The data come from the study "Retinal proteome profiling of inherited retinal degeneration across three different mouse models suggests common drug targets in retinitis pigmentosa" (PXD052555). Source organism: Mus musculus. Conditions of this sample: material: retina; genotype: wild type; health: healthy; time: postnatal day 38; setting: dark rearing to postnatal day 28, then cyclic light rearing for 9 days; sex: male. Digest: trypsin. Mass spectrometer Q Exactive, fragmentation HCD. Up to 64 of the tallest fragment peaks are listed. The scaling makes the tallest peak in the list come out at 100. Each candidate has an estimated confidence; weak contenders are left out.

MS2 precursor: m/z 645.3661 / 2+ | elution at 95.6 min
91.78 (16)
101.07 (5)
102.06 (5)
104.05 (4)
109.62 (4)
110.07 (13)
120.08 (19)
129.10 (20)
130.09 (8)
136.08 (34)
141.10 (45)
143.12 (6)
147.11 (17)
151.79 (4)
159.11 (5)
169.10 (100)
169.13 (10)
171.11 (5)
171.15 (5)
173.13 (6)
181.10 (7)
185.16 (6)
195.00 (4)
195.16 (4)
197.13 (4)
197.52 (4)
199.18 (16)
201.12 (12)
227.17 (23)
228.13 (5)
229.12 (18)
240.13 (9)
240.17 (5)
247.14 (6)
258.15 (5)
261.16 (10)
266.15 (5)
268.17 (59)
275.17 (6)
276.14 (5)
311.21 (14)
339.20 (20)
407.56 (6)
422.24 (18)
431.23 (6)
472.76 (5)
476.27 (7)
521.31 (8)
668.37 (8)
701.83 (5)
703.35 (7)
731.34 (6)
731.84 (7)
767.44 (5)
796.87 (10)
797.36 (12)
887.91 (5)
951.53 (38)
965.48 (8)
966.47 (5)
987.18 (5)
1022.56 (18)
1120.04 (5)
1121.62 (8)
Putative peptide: PAVAPSVFVFQK (near certain)
Modifications: none; Formula: C63H96N14O15; Monoisotopic mass: 1288.7180 Da; Intensity explained: 59%; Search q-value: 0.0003; Observed mass: 1288.718 Da; Residues the ladder does not order: P1-A2, P5-S6
Ion assignments: 101.07 imm. Q, 120.08 imm. F, 129.10 y1-H2O, 130.09 y1-NH3, 141.10 a2, 143.12 internal AV-CO, 147.11 y1, 169.10 b2, 171.11 internal AV, 240.17 a3, 247.14 internal VF, 258.15 y2-NH3, 268.17 b3, 275.17 y2, 276.14 internal FQ, 311.21 a4, 339.20 b4, 422.24 y3, 431.23 internal PSVF, 476.27 y8(2+), 521.31 y4, 668.37 y5, 767.44 y6, 951.53 y8, 1022.56 y9, 1121.62 y10